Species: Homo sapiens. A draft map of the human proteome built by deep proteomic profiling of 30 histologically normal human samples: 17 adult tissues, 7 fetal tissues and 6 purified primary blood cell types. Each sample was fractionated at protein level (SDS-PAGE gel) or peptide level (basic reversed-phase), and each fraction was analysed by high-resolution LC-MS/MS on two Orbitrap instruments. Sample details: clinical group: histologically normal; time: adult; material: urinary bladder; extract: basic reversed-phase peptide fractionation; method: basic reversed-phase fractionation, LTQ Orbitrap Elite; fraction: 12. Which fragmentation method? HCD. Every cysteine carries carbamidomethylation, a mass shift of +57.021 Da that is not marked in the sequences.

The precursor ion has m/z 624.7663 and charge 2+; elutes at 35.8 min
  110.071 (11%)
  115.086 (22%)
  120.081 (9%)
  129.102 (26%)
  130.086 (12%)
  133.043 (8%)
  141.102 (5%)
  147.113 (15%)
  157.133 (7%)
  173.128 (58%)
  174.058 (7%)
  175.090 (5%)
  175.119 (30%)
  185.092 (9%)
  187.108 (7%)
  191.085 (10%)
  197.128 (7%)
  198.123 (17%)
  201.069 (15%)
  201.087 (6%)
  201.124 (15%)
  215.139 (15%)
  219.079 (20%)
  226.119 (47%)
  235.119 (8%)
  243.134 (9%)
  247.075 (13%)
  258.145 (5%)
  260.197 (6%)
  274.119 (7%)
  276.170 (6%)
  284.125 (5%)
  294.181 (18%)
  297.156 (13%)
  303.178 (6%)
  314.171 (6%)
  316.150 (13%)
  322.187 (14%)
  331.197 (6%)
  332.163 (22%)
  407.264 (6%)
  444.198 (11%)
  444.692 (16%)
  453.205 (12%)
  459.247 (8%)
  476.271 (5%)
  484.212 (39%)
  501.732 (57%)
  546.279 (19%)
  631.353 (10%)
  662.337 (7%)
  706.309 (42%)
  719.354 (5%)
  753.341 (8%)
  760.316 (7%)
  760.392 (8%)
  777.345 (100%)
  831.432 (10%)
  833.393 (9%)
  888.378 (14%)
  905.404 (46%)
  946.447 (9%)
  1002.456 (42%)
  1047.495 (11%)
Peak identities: y1+ +R at 175.119, y2+ +F at 322.187, y3+ +H at 459.247, y4+ +S at 546.279, y5+ +C at 706.309, y6+ +A at 777.345, y7+ +Q at 905.404, y7++ at 453.205, y8+ +P at 1002.456, y8++ at 501.732, b2+ +MD at 247.075, y6-NH3+ at 760.316, y7-NH3+ at 888.378, y7-H2O++ at 444.198, y7-NH3++ at 444.692, a2+ at 219.079, PQ-CO internal at 198.123, PQ internal at 226.119, PQA internal at 297.156, H immonium at 110.071, F immonium at 120.081, C(cam) immonium at 133.043
Proposed sequence: MDPQACSHFR, probability 99%
Elemental formula: C51H77N17O16S2 | Precursor error: +0.4 ppm | Cleavages seen: 8 of 9 | Protein's organism: Homo sapiens